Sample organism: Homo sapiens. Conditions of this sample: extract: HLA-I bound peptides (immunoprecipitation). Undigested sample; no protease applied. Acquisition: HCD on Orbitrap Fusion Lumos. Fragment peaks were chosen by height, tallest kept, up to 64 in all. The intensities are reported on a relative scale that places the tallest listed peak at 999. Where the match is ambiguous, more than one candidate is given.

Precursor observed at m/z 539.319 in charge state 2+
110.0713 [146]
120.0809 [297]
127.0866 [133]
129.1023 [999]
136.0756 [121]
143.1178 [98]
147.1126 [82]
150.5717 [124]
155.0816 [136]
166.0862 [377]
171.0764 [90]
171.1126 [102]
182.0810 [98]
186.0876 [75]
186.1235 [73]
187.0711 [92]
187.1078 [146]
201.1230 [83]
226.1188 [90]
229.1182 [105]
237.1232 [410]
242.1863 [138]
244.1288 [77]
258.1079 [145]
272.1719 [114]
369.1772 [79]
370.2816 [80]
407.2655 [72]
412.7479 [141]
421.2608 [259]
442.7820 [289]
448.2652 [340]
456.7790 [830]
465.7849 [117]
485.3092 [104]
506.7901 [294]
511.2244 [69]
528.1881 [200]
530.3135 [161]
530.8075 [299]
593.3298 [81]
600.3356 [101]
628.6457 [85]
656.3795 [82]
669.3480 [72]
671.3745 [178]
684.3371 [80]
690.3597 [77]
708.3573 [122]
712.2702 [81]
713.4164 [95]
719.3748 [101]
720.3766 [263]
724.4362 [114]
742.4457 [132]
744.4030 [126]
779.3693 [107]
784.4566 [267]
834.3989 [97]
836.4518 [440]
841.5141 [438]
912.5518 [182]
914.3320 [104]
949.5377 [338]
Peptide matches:
#1 KLKDKEVAF (99%)
Calculated mass: 1076.6230 Da; Explained intensity: 50%; Bonds covered: 7 of 8; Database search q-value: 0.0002; Protein match: Liver carboxylesterase 1 (CES1, P23141); Taxon: Homo sapiens; Precursor neutral mass: 1076.623 Da; Residues whose order the peaks leave open: K5-E6
Peak identities:
110.0713 [146] [?]
120.0809 [297] [F immonium]
127.0866 [133] [?]
129.1023 [999] [?]
136.0756 [121] [?]
143.1178 [98] [int. VA-CO]
147.1126 [82] [?]
150.5717 [124] [?]
155.0816 [136] [?]
166.0862 [377] [y1]
171.0764 [90] [?]
171.1126 [102] [int. VA]
182.0810 [98] [?]
186.0876 [75] [?]
186.1235 [73] [?]
187.0711 [92] [?]
187.1078 [146] [?]
201.1230 [83] [int. EV-CO]
226.1188 [90] [?]
229.1182 [105] [int. EV]
237.1232 [410] [y2]
242.1863 [138] [b2]
244.1288 [77] [int. KD]
258.1079 [145] [?]
272.1719 [114] [?]
369.1772 [79] [?]
370.2816 [80] [b3]
407.2655 [72] [?]
412.7479 [141] [b7-NH3++]
421.2608 [259] [b7++]
442.7820 [289] [?]
448.2652 [340] [b8-NH3++]
456.7790 [830] [b8++]
465.7849 [117] [?]
485.3092 [104] [b4]
506.7901 [294] [?]
511.2244 [69] [?]
528.1881 [200] [?]
530.3135 [161] [p-H2O++]
530.8075 [299] [p-NH3++]
593.3298 [81] [y5]
600.3356 [101] [?]
628.6457 [85] [?]
656.3795 [82] [?]
669.3480 [72] [?]
671.3745 [178] [?]
684.3371 [80] [?]
690.3597 [77] [?]
708.3573 [122] [y6]
712.2702 [81] [?]
713.4164 [95] [?]
719.3748 [101] [?]
720.3766 [263] [?]
724.4362 [114] [b6-H2O]
742.4457 [132] [b6]
744.4030 [126] [?]
779.3693 [107] [?]
784.4566 [267] [?]
834.3989 [97] [?]
836.4518 [440] [y7]
841.5141 [438] [b7]
912.5518 [182] [b8]
914.3320 [104] [?]
949.5377 [338] [y8]